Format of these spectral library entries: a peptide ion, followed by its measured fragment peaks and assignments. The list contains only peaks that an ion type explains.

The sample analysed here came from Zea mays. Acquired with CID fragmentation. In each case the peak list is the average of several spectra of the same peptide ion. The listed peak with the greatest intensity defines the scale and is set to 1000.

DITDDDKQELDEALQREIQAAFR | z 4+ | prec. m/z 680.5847
  201.122 1000 (a2)
  217.080 45 (TD internal)
  229.117 294 (b2)
  330.166 102 (b3)
  393.227 45 (y3)
  411.233 55 (y10+++)
  445.192 23 (b4)
  464.261 113 (y4)
  495.780 79 (y8++)
  521.717 17 (b9-H2O++)
  530.725 146 (b9++)
  553.966 33 (y14+++)
  559.804 170 (y9++)
  587.266 103 (b10++)
  592.320 131 (y5)
  616.349 206 (y10++)
  644.781 88 (b11++)
  651.868 254 (y11++)
  676.078 82 (precursor-H2O++++)
  676.330 154 (precursor-NH3++++)
  676.589 71 (precursor-NH3++++ iso1)
  676.842 74 (precursor-NH3++++ iso2)
  707.881 24 (y12-NH3++)
  709.300 97 (b12++)
  710.013 36 (b18+++)
  716.388 203 (y12++)
  744.825 62 (b13++)
  759.049 81 (y19+++)
  773.903 492 (y13++)
  797.391 174 (y20+++)
  801.369 27 (b14++)
  830.441 170 (y14++)
  831.073 885 (y21+++)
  834.447 34 (y7)
  894.969 82 (y15++)
  931.394 32 (b8)
  958.995 81 (y16++)
  1060.441 117 (b9)
Estimated probability: 99%

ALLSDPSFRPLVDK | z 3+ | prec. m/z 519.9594
  262.135 117 (y2)
  361.202 63 (y3)
  529.795 1000 (y9++)
  571.337 119 (y5)
  587.307 217 (y10++)
  621.818 50 (y11-H2O++)
  630.823 655 (y11++)
  678.361 76 (y12-H2O++)
  687.365 720 (y12++)
  698.388 101 (PSFRPL internal)
  727.436 84 (y6)
  743.905 54 (y13++)
  874.502 108 (y7)
  961.532 195 (y8)
  1041.567 47 (y9-NH3)
  1058.584 400 (y9)
  1173.613 69 (y10)
  1260.640 72 (y11)
Estimated probability: 99%